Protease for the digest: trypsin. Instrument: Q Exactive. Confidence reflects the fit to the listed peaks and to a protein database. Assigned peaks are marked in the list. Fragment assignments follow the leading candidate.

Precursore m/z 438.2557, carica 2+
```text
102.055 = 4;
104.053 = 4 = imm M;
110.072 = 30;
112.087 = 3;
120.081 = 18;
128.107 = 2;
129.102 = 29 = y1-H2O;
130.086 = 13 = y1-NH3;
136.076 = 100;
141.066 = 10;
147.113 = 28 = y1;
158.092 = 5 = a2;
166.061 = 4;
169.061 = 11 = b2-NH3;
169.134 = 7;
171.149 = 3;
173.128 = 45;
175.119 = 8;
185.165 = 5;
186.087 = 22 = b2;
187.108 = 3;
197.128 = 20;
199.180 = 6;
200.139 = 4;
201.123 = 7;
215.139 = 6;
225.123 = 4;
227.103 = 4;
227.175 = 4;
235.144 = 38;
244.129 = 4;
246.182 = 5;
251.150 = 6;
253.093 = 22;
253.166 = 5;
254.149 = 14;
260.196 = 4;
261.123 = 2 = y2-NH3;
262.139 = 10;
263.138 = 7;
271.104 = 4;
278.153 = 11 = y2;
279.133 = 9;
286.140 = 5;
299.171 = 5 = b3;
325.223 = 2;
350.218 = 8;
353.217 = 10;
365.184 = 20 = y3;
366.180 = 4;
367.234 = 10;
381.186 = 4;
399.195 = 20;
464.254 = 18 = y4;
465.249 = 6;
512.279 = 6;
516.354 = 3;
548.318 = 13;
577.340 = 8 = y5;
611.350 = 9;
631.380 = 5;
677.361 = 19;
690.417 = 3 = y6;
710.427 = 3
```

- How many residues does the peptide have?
  A total of 8 residues.

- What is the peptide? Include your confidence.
  ANLIVSMK
Assignment confidence: near certain

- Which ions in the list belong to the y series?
  y1, y2, y3, y4, y5 and y6.

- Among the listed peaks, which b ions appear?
  b2 and b3.

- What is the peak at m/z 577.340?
  m/z 577.340 is assigned as y5, that is, the last 5 residues (IVSMK), charge 1+.

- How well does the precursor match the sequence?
  The mass error is +2.5 ppm, as the calculated m/z is 438.2546.